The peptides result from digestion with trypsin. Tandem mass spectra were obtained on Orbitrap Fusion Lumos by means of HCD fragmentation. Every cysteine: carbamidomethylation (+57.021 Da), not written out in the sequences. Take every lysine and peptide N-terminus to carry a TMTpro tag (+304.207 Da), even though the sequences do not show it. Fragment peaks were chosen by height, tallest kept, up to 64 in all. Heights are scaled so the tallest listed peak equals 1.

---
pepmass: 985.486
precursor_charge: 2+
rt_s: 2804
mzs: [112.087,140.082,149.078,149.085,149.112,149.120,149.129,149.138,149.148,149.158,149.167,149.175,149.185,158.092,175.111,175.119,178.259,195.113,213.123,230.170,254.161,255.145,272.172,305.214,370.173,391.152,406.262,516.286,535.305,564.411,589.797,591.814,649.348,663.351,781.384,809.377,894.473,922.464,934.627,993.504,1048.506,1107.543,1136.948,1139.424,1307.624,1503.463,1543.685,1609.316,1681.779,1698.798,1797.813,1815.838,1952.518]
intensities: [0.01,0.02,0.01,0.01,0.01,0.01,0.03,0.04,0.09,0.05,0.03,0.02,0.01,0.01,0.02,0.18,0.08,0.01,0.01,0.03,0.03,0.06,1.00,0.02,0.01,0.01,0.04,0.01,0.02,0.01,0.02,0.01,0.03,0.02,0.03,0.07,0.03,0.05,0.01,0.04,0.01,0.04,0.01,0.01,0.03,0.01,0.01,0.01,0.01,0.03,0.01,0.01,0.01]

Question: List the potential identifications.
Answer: TENCIANAEYIDPR
Assignment confidence: 0.99

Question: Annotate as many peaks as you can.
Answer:
  272.17 y2
  175.12 y1
  809.38 b4
  255.15 y2-NH3
  922.46 b5
  993.50 b6
  406.26 b1
  1107.54 b7
  1698.80 b12
  1307.62 b9
  894.47 a5
  649.35 b3
  781.38 a4
  254.16 y2-H2O
  535.31 b2
  663.35 y5
  305.21 whole tag
  1681.78 b12-NH3
  158.09 y1-NH3
  112.09 R-NH3 immonium
  1048.51 y9
  370.17 y3-NH3

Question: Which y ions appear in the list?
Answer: y1, y2, y5 and y9.

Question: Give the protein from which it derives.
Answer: Ecto-ADP-ribosyltransferase 3 (Art3, Q8R2G4), residues 263 to 276.